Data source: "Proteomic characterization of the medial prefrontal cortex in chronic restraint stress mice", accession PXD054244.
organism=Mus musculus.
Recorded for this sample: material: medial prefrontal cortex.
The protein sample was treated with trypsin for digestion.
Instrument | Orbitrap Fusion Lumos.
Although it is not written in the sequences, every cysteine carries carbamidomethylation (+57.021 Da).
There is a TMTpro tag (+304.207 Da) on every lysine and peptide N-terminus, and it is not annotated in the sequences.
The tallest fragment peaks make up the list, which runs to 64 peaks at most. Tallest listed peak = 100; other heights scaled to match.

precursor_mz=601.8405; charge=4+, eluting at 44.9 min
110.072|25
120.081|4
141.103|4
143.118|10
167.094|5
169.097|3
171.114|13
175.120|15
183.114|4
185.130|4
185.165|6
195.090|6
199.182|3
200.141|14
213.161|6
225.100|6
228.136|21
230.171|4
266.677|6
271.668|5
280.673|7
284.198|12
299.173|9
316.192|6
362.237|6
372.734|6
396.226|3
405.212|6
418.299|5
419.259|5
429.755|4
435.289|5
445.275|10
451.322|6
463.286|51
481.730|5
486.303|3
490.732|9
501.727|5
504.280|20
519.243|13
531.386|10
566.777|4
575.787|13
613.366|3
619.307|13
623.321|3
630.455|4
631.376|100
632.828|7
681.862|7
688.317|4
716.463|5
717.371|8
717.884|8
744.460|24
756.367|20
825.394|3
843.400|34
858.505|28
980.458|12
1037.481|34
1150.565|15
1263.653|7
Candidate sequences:
1. GTPALNIAVLLGHSHDVTER | 99%
Theoretical neutral mass: 2403.3195 Da; Explained intensity: 84%; Cleavages seen: 16 of 19; Protein: Glutamate receptor ionotropic, NMDA 2A (Grin2a, P35436); Order taken from the database: P3-A4, I7-A8, T18-E19
Marked peaks:
631.38 → b_4
463.29 → b_2
1037.48 → y_9
843.40 → y_7
858.51 → b_6
110.07 → Imm-H
744.46 → b_5
228.14 → LN internal
504.28 → y_4
756.37 → y_6
1150.57 → y_10
175.12 → y_1
200.14 → LN-CO internal
619.31 → y_5
519.24 → y_9^2+
575.79 → y_10^2+
171.11 → AV internal
284.20 → IAV internal
980.46 → y_8
445.28 → b_2-H2O
143.12 → AV-CO internal
490.73 → y_8^2+
299.17 → ALN internal
1263.65 → y_11
681.86 → y_12^2+
362.24 → b_1
195.09 → GH internal
185.17 → VL-CO internal
213.16 → VL internal
225.10 → HS internal
405.21 → y_3
167.09 → GH-CO internal
481.73 → y_8-H2O^2+
435.29 → a_2
716.46 → a_5
185.13 → AL internal
566.78 → y_10-H2O^2+
141.10 → PA-CO internal
396.23 → PALN internal
169.10 → PA internal
825.39 → y_7-H2O
623.32 → y_11-H2O^2+
613.37 → b_4-H2O